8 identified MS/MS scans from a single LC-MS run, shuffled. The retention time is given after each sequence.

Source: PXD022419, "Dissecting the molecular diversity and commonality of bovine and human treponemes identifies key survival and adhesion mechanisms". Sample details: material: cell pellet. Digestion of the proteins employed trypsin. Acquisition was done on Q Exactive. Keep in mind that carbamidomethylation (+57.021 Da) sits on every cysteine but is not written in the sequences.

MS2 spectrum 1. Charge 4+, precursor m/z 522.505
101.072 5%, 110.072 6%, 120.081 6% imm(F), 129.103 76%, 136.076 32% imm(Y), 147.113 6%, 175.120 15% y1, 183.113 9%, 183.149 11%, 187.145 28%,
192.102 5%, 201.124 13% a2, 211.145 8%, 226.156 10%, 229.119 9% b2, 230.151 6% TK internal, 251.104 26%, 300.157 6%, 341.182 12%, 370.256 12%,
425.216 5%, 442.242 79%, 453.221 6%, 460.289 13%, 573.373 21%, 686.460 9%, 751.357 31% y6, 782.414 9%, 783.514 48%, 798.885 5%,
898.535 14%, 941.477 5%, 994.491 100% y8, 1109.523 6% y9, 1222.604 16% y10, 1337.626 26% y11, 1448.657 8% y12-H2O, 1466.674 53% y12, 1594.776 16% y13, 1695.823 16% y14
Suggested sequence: LDYTKEDIDSRPFSNMR
How sure: secure
Another precursor seems to contribute: RLGDPKDPLLVSVR (3+), giving 442.242 (b4) | 460.289 (y4) | 573.373 (y5) | 686.460 (y6) | 782.414 (b7) | 783.514 (y7) | 898.535 (y8)
Recorded at 42.8 min

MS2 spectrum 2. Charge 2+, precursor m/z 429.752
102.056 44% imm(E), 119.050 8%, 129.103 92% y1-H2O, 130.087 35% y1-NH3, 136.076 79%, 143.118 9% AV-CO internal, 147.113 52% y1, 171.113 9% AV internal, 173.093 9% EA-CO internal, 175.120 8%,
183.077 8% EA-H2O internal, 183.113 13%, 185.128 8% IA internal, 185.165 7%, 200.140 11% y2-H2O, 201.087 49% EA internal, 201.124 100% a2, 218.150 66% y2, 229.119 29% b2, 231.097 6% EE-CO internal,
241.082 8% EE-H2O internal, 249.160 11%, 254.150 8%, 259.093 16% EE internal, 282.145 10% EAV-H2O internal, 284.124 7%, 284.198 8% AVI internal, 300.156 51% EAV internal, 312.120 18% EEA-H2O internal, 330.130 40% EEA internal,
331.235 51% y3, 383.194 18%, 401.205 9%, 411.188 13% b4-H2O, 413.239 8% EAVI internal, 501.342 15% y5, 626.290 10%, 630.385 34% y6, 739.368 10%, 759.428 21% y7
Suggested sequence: VEEAVIAK
How sure: secure
Recorded at 24.4 min

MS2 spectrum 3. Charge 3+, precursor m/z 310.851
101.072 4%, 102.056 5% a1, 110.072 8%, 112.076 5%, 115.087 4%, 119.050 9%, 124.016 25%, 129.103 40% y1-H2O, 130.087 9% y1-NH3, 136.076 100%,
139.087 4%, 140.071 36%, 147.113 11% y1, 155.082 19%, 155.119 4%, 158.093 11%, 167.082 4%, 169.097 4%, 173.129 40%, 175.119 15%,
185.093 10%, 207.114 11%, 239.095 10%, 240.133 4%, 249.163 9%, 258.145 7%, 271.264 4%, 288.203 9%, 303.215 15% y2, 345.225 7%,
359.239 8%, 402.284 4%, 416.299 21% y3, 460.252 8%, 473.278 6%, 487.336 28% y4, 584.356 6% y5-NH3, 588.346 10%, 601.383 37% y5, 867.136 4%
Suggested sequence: ETVNALRK
How sure: secure
Recorded at 17.7 min

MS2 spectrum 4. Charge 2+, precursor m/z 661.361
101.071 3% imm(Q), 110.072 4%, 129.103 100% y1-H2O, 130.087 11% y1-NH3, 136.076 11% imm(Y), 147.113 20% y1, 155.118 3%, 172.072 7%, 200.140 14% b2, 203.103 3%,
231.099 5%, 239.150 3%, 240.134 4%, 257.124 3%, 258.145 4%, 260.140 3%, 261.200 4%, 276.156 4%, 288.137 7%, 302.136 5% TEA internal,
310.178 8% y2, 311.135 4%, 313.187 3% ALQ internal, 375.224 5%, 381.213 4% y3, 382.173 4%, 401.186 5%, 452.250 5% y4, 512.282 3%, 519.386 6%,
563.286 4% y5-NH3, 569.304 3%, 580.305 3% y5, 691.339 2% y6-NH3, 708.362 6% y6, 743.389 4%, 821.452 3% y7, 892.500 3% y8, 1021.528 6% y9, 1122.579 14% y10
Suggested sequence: AKTEALQQAAYK
How sure: secure
Recorded at 22.4 min

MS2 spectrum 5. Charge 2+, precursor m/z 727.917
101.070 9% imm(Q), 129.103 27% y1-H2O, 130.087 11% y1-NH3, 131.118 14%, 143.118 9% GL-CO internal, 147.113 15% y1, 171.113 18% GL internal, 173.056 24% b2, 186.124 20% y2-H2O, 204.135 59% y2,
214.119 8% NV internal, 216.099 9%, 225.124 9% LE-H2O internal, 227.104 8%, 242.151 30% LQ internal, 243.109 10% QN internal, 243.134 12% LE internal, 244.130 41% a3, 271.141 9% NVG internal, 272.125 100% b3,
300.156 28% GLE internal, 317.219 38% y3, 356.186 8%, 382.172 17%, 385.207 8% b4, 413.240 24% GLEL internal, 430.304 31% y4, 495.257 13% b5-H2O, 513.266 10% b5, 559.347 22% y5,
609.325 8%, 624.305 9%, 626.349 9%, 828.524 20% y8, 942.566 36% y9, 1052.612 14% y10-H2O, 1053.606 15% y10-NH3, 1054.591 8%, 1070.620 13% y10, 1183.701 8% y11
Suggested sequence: DGVLQNVGLELLGK
How sure: secure
Recorded at 73.4 min

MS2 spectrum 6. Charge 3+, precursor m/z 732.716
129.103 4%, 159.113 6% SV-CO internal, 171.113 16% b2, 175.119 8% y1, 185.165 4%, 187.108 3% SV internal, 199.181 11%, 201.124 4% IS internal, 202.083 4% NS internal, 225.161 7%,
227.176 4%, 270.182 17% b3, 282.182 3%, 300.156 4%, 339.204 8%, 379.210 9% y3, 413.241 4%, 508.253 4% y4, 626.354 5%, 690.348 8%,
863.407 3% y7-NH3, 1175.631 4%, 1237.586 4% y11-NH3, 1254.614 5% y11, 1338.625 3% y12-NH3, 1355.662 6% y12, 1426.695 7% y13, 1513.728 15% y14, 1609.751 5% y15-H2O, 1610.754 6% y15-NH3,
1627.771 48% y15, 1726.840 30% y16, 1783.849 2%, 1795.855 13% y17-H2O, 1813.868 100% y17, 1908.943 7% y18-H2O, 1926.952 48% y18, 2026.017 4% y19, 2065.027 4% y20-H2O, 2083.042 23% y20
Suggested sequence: IGVISVNSATSSTVSREEGFR
How sure: secure
Recorded at 45.9 min

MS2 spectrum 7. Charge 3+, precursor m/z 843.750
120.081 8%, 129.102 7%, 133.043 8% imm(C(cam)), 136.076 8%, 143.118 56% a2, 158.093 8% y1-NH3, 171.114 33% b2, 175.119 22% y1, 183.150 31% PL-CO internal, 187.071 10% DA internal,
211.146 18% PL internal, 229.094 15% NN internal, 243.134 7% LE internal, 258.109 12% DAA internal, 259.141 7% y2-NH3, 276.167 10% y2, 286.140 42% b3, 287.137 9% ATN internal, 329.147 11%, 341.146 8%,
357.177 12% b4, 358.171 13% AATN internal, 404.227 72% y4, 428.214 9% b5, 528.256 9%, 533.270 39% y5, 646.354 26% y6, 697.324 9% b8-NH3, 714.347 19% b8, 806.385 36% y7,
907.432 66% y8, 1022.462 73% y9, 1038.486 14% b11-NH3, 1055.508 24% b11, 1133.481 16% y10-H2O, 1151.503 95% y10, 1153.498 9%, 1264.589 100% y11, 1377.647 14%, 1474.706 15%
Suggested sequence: AVDAATNAINNPLLEDTCIEGATR
How sure: secure
Recorded at 61.0 min

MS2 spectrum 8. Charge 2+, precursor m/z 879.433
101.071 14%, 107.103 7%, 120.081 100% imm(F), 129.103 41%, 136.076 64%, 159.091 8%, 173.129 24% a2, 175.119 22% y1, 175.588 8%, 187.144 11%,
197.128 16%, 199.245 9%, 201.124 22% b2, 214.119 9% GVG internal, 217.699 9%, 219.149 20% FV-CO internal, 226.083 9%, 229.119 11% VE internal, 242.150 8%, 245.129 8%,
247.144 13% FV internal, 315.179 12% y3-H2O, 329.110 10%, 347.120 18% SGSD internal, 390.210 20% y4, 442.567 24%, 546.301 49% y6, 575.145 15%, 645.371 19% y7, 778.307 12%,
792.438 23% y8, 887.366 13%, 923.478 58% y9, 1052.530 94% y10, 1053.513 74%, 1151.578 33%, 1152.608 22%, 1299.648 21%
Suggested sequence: ISGSDFVEMFVGVGASR
How sure: secure
Recorded at 77.4 min